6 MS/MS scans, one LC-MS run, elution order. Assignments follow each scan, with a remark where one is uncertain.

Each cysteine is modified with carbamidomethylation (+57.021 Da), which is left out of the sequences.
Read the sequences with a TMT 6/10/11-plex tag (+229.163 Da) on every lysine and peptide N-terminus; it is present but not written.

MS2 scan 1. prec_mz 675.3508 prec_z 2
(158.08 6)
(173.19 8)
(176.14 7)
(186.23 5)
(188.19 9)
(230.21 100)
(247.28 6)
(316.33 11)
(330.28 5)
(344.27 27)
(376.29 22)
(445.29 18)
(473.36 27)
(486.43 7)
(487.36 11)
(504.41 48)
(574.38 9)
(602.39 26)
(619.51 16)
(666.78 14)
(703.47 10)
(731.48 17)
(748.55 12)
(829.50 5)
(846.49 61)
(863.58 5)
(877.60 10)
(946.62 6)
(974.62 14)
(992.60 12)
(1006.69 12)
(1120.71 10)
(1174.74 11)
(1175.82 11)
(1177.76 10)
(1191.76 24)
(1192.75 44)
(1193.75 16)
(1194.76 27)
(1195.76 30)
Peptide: NEEEDQK
Estimated confidence: high
Elemental formula: C50[13C]8H94N12[15N]2O22; Monoisotopic mass: 1348.6876 Da; Precursor error: -0.4 ppm; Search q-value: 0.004; Source protein: High mobility group nucleosome-binding domain-containing protein 5 (HMGN5, P82970)
Annotation: 846.49 = b5, 504.41 = y2, 473.36 = b2, 344.27 = b1, 602.39 = b3, 376.29 = y1, 445.29 = a2, 731.48 = b4, 619.51 = y3, 666.78 = parent-H2O++, 974.62 = b6, 1006.69 = y6, 748.55 = y4, 316.33 = a1, 487.36 = y2-NH3, 703.47 = a4, 877.60 = y5, 574.38 = a3, 486.43 = y2-H2O, 946.62 = a6, 829.50 = b5-NH3

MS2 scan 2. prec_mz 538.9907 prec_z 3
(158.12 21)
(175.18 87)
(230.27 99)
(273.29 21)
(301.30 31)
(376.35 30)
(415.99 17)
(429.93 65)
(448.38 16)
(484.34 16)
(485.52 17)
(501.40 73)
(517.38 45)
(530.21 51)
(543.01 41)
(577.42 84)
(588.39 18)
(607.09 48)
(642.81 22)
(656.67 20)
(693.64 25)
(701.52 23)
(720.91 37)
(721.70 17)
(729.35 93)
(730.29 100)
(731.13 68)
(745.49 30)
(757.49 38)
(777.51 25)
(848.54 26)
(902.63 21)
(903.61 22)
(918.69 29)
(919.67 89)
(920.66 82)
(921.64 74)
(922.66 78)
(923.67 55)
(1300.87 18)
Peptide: SLSPSVRQLSRR
Estimated confidence: moderate
Annotation: 175.18 = y1, 501.40 = y8++, 517.38 = b3, 543.01 = b8++, 720.91 = b11++, 701.52 = b5, 642.81 = b10++, 158.12 = y1-NH3

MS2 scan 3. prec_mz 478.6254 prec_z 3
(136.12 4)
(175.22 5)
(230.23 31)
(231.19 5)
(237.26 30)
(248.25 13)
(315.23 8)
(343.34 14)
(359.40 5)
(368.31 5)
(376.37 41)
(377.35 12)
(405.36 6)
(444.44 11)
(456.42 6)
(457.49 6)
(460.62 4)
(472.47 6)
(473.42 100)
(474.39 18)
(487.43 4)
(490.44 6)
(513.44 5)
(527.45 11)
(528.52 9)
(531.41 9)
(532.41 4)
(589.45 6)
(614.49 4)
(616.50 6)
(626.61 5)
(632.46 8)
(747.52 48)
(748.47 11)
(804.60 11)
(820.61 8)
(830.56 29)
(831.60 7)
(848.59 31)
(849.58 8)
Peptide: LTSTDTIPK
Estimated confidence: very high
Elemental formula: C58[13C]8H114N12[15N]2O20; Monoisotopic mass: 1432.8543 Da; Precursor error: +0.1 ppm; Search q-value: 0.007; Source protein: Protein 4.1 (EPB41, P11171)
Annotation: 473.42 = y2, 747.52 = b5, 376.37 = y1, 848.59 = b6, 237.26 = y2++, 830.56 = b6-H2O, 474.39 = y2 13C, 343.34 = b1, 377.35 = y1 13C, 748.47 = b5 13C, 444.44 = b2, 531.41 = b3, 632.46 = b4, 849.58 = b6 13C, 831.60 = b6-H2O 13C, 472.47 = b7-H2O++, 456.42 = y2-NH3, 513.44 = b3-H2O, 359.40 = y1-NH3, 614.49 = b4-H2O, 532.41 = b3 13C

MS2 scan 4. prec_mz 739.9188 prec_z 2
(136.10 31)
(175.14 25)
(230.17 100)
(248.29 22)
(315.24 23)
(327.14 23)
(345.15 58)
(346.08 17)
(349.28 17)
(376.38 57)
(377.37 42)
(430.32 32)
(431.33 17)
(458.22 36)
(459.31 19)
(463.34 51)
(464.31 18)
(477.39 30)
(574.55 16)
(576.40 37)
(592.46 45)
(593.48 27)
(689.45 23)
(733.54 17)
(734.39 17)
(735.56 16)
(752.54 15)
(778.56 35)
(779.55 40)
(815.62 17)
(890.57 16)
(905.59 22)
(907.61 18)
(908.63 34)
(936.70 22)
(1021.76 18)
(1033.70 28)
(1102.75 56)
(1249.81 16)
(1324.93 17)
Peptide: FPNFTNQLLR
Estimated confidence: low
Annotation: 1102.75 = y9, 175.14 = y1, 349.28 = a1

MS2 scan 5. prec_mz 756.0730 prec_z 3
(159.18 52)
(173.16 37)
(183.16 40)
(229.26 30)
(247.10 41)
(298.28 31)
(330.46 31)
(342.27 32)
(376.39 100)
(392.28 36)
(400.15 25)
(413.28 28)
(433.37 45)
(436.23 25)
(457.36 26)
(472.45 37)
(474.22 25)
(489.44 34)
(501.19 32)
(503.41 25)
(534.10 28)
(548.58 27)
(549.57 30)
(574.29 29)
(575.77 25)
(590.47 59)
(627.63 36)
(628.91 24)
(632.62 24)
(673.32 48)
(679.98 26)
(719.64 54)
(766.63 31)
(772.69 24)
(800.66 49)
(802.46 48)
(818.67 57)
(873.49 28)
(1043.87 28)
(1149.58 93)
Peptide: GTGLDEAM[Oxidation]EWLVETLK
Estimated confidence: very high
Elemental formula: C95[13C]8H166N20[15N]2O32S; Monoisotopic mass: 2265.1968 Da; Precursor error: +0.1 ppm; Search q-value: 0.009; Source protein: ADP-ribosylation factor-like protein 1 (ARL1, P40616)
Annotation: 376.39 = y1, 1149.58 = b9, 590.47 = y3, 818.67 = y5, 719.64 = y4, 159.18 = Imm-W, 673.32 = b5, 802.46 = b6, 489.44 = y2, 873.49 = b7, 575.77 = b9++

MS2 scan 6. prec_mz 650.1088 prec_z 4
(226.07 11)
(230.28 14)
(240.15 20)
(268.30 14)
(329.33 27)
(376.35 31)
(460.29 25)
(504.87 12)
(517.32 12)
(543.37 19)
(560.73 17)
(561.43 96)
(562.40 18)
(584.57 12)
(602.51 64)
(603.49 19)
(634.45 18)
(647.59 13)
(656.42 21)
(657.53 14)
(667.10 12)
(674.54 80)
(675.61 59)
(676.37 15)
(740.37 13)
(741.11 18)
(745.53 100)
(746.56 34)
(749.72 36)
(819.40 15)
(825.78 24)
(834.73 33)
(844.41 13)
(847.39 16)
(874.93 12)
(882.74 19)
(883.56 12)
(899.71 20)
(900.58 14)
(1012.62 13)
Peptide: unassigned

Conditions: Sample: Homo sapiens. Protein cleavage by trypsin. MS2 spectra: HCD, acquired on Orbitrap Fusion. The fragment scans are low resolution (about ±0.5 m/z).